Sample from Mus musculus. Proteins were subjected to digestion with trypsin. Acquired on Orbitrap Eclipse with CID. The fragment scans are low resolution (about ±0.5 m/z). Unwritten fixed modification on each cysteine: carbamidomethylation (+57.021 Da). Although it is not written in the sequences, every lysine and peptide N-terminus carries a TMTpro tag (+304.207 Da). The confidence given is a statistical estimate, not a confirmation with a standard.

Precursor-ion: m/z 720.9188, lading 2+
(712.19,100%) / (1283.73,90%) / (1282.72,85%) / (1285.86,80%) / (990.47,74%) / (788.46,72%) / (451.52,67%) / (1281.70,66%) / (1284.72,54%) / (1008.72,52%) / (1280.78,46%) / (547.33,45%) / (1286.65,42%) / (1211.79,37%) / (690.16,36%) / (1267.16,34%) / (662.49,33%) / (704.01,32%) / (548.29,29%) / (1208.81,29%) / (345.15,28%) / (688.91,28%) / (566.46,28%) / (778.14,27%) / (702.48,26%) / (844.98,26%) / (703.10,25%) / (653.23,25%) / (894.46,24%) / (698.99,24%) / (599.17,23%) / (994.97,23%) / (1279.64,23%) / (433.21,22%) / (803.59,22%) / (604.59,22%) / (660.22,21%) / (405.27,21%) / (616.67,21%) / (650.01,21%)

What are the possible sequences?
QNGIASDK (prob. 99%)

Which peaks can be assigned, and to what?
405.27: a1
433.21: b1
451.52: y1
547.33: b2
566.46: y2
604.59: b3
653.23: y3
712.19: p-H2O(2+)
788.46: b5
894.46: y6
990.47: b7
1008.72: y7

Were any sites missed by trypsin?
No missed sites.

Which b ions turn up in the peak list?
b1, b2, b3, b5 and b7.